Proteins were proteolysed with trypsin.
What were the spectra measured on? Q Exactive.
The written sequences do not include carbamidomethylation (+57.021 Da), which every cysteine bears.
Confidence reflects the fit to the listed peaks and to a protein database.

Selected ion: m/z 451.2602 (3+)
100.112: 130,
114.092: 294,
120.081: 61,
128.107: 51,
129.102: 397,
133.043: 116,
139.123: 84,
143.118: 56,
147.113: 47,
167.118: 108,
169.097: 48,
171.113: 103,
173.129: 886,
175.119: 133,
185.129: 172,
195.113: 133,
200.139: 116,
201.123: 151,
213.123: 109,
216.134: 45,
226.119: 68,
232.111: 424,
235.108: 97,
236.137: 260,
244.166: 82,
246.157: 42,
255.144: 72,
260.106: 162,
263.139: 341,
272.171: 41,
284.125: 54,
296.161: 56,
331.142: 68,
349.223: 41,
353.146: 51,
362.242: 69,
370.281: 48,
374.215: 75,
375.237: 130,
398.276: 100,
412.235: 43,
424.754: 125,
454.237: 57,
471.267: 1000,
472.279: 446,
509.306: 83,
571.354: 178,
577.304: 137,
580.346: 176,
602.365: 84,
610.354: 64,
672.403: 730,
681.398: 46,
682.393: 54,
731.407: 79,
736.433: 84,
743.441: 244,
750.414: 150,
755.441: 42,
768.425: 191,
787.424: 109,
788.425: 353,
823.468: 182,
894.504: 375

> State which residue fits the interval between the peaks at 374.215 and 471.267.
The two peaks differ by 97.052; this matches proline (P), residue mass 97.053.

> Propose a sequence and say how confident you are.
KIGVPDASIPQAR - 99%

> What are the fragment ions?
mz,ion
471.267,y4
236.137,y4^2
768.425,b8
750.414,b8-18
175.119,y1
398.276,b4
374.215,y3
610.354,b6
454.237,y4-17
284.125,int. PDA
370.281,a4
681.398,b7
246.157,y2

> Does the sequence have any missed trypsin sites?
Yes, 1: after K1.